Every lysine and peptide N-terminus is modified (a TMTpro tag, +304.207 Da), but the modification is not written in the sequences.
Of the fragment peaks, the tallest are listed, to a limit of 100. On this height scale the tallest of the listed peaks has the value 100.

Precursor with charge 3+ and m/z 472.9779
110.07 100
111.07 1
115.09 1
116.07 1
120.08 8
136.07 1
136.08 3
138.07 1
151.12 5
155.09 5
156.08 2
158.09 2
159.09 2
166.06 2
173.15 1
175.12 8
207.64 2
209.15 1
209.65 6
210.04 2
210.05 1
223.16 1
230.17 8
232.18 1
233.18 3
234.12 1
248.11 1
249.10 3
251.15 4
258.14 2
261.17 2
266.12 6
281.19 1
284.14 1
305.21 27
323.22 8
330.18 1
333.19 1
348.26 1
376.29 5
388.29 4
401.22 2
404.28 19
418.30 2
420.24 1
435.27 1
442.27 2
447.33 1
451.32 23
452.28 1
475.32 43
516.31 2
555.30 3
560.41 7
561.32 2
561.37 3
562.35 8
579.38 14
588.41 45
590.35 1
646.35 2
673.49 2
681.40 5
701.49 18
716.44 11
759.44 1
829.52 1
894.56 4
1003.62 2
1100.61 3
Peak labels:
y1 +K 451.32
y2 +Q 579.38
y3 +H 716.44
y4 +L 829.52
b1 +V 404.28
b2 +A 475.32
b3 +L 588.41
b4 +L 701.49
y2-H2O 561.37
y2-NH3 562.35
a1 376.29
a2 447.33
a3 560.41
a4 673.49
internal LH-CO 223.16
internal LH 251.15
internal HQ 266.12
internal ALLH 435.27
H immonium 110.07
intact tag 305.21
Candidate sequences: {"VALLHQK": "99%"}
Calculated mass: 1415.9110 Da
Precursor error: +0.6 ppm
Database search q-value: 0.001
Protein: Tyrosine-protein phosphatase non-receptor type 21 (PTPN21, Q16825)
Residues: 188-194

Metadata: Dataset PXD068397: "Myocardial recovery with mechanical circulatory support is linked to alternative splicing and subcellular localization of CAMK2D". The sample comes from Homo sapiens. Heart tissue reduced/alkylated (TCEP, chloroacetamide), SP3 Lys-C/trypsin digestion, TiO2 then Fe-NTA phosphopeptide enrichment, TMTpro labelling, high-pH reversed-phase fractionation into 12 fractions, nanoLC C18 on Q Exactive HF-X, DDA top15 HCD. Proteins were cut into peptides with trypsin. Acquired on Q Exactive HF-X. Processing: isotope clusters collapsed and converted to charge 1; other peaks left as measured.